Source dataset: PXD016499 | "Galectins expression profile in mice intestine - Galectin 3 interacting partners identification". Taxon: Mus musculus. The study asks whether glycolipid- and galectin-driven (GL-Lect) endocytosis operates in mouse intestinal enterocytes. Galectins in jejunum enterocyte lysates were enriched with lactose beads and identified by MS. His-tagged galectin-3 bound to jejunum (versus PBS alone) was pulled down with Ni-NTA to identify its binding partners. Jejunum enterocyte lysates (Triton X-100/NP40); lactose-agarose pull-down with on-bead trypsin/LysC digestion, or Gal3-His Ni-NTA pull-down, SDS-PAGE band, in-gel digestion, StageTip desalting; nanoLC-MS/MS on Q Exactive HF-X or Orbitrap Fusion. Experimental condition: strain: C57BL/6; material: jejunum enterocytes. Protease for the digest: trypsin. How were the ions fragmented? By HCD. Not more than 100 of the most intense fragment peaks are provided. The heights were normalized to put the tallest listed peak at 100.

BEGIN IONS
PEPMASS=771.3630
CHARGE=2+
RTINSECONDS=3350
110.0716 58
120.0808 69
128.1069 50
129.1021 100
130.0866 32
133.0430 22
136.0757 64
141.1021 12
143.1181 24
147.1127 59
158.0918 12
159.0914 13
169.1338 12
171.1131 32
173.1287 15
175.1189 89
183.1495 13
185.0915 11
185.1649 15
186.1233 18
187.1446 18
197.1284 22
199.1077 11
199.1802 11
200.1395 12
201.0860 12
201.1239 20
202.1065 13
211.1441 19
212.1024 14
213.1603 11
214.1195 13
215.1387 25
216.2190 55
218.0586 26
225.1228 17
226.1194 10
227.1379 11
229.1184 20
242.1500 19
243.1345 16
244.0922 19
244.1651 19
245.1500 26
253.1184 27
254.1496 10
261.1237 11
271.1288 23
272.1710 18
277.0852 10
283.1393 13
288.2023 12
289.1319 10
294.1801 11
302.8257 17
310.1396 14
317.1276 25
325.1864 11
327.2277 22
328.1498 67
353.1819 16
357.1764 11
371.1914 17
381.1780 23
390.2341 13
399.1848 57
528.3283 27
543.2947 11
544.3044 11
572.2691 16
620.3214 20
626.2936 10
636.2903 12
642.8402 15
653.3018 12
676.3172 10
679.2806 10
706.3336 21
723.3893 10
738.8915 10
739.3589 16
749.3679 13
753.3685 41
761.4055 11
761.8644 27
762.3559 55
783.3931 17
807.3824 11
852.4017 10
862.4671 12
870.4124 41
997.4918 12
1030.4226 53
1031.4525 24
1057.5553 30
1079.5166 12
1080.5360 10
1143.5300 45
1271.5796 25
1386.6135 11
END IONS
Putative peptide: [Acetyl]-LDGALC[Carbamidomethyl]SYTEKDK, 85%; or another sequence or form, 15%
Modified residues: acetylation on the N-terminus and carbamidomethylation on C6
Formula: C65H104N16O25S
Monoisotopic mass: 1540.7079 Da
Mass error: +2.3 ppm
Cleavages seen: 9 of 12
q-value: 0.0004
Source protein: Uridine phosphorylase 1 (Upp1, P52624)
Organism: Mus musculus
Neutral mass: 1540.711 Da
Order not shown by the fragments: L5-C6, T9-E10, K11-D12
Interpreted peaks: [(128.11, "a1"), (129.10, "y1-H2O"), (130.09, "y1-NH3"), (133.04, "imm(C(cam))"), (136.08, "imm(Y)"), (147.11, "y1"), (242.15, "int(GAL)"), (243.13, "a2"), (244.09, "int(DGA)"), (253.12, "b2-H2O"), (271.13, "b2"), (310.14, "b3-H2O"), (328.15, "b3"), (357.18, "int(DGAL)"), (371.19, "a4"), (381.18, "b4-H2O"), (390.23, "y3"), (399.18, "b4"), (572.27, "y9++"), (620.32, "y5"), (636.29, "y11++"), (762.36, "precursor-H2O++"), (783.39, "y6"), (852.40, "y7-H2O"), (870.41, "y7"), (1143.53, "y9"), (1271.58, "y11"), (1386.61, "y12")]